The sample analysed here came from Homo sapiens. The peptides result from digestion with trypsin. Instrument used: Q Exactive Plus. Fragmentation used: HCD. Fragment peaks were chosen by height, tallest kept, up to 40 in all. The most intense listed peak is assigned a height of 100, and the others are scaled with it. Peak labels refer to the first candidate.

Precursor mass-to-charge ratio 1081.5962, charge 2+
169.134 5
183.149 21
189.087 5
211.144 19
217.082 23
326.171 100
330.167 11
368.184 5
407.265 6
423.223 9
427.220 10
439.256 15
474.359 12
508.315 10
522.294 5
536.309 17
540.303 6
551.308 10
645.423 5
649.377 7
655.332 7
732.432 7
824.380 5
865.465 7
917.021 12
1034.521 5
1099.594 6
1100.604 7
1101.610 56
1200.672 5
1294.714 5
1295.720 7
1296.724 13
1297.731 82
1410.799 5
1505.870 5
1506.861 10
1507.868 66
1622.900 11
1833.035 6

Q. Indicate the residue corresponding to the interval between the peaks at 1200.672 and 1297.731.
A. Delta = 97.059; match: proline (P) (residue mass 97.053).

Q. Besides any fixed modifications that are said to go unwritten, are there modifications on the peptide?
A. Yes, a SILAC label on K20.

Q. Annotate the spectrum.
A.
- 474.36: y4
- 645.42: y6
- 1101.61: y10
- 551.31: y10++
- 1200.67: y11
- 1297.73: y12
- 1507.87: y14
- 1622.90: y15
- 1833.04: y17
- 917.02: y17++
- 217.08: b2
- 330.17: b3
- 427.22: b4
- 540.30: b5
- 655.33: b6
- 865.47: b8
- 522.29: b5-H2O
- 189.09: a2
- 183.15: internal LP-CO
- 211.14: internal LP
- 326.17: internal PLD
- 407.27: internal PLPV
- 423.22: internal PLDP
- 439.26: internal LPLD
- 536.31: internal PLDPL

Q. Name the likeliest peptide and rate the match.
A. SELPLDPLPVPTEEGNPLLK[Label:2H(4)]
Probability: 99%

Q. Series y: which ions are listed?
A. y4, y6, y10, y11, y12, y14, y15 and y17.

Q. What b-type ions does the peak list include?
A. b2, b3, b4, b5, b6 and b8.